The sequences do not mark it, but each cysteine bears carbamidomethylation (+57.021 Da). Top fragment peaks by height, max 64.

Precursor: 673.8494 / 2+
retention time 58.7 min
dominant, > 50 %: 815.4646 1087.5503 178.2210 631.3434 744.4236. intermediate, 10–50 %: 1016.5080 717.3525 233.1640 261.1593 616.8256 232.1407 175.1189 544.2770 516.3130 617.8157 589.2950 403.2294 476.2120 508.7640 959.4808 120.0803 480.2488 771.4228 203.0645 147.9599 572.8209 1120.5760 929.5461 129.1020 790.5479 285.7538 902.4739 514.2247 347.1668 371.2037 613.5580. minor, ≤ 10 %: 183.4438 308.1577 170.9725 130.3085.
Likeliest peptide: SDSK[GG]ALDLLDR 0.99
Molecular formula: C55H95N17O22 | Mass error: +0.4 ppm | Intensity explained: 31% | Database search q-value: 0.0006 | Species: Homo sapiens | Measured neutral mass: 1345.684 Da | Residues whose order the peaks leave open: S1-D2, S3-K4, L9-D10
Interpreted peaks:
| m/z | ion |
|---|---|
| 815.4646 | y7 |
| 631.3434 | y5 |
| 744.4236 | y6 |
| 175.1189 | y1 |
| 516.3130 | y4 |
| 403.2294 | y3 |
| 203.0645 | b2 |
| 572.8209 | y9(2+) |
| 514.2247 | b4-H2O |

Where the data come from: The specimen is from Homo sapiens. Experimental condition: strain: HEK293T; material: cells; genotype: mysterin RZ finger mutant (H4509A) overexpression; extract: K-ε-GG ubiquitin remnant peptide enrichment. The peptides come from proteins digested with trypsin. Data were collected with HCD fragmentation on Orbitrap Fusion Lumos.